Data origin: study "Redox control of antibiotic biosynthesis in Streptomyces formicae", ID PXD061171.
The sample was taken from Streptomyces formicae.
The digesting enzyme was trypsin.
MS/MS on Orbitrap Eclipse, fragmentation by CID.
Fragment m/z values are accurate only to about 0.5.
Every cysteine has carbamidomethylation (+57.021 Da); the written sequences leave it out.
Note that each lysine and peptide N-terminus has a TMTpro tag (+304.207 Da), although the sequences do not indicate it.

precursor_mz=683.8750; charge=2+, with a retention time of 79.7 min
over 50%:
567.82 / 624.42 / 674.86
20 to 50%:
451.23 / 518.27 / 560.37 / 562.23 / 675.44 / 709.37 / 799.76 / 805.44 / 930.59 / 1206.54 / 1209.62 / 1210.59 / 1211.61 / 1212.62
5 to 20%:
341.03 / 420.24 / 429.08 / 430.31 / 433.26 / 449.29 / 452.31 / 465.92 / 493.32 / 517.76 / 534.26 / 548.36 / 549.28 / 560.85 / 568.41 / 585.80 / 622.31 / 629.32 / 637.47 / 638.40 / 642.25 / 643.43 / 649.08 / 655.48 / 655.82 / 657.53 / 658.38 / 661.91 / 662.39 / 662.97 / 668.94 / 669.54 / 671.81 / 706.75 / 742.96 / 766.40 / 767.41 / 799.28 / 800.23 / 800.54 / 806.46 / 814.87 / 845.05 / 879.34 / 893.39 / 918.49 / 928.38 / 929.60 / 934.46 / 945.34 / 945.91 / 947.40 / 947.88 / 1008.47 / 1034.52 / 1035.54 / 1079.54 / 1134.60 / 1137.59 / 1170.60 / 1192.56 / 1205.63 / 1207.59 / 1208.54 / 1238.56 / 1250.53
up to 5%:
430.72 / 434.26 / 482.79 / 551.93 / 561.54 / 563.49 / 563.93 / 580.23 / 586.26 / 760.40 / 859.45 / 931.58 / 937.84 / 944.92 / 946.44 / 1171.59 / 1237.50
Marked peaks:
| m/z | ion |
|---|---|
| 433.26 | b1 |
| 434.26 | b1 iso1 |
| 534.26 | a2 |
| 562.23 | b2 |
| 674.86 | precursor-H2O++ |
| 709.37 | b3 |
| 805.44 | y6 |
| 893.39 | b5 |
| 934.46 | y7 |
| 1079.54 | b6 |
| 1192.56 | b7 |
Leading candidate: QEFPSWLR
How sure: fairly high, 90%
Close rivals: none
PTMs: only the fixed ones; Elemental formula: C58[13C]7H96N14[15N]2O16; Precursor mass error: -0.8 ppm; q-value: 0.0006; Species: Streptomyces formicae; Precursor neutral mass: 1365.735 Da; Stretches of unproven order: P4-S5